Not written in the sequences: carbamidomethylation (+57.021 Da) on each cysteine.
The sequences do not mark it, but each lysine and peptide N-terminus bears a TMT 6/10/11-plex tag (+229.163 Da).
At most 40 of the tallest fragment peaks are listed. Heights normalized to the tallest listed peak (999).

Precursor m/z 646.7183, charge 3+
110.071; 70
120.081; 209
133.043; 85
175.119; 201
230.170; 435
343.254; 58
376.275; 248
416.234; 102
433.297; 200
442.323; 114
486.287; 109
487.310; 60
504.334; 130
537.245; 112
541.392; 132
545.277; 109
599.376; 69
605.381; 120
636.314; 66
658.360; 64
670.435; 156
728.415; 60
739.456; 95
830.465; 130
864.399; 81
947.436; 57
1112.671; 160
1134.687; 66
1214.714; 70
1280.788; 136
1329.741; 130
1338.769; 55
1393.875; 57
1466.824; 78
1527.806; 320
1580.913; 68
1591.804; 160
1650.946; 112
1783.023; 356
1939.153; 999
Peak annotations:
ion	m/z
y1	175.119
cleaved tag	230.170
b2	416.234
b3	545.277
b4	658.360
b6	1112.671
y9	1280.788
b8	1338.769
y10	1393.875
b9	1466.824
b11	1650.946
Top hit: ADELPKPEQLAIR
Confidence: 99%
Modifications: only the fixed ones
Theoretical neutral mass: 1937.1352 Da
Precursor mass error: -1.1 ppm
Matched intensity: 25%
Backbone bonds with an ion: 8 of 12
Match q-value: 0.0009
Source protein: E3 SUMO-protein ligase RanBP2 (RANBP2, P49792)
Location: 1272-1284
Protein's organism: Homo sapiens
Observed mass: 1937.133 Da
Residues the ladder does not order: A1-D2, P5-K6, P7-E8, L10-A11

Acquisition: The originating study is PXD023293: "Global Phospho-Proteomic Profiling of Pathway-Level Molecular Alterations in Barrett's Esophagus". The sample under study is from Homo sapiens. Recorded for this sample: material: esophageal biopsy; multiplexed: Barrett's esophagus, paired adjacent normal and non-Barrett's control biopsies. Protein digestion was performed with trypsin. The instrument in this experiment was Q Exactive HF-X. Fragments with a clear isotope pattern were recalculated as singly charged ions.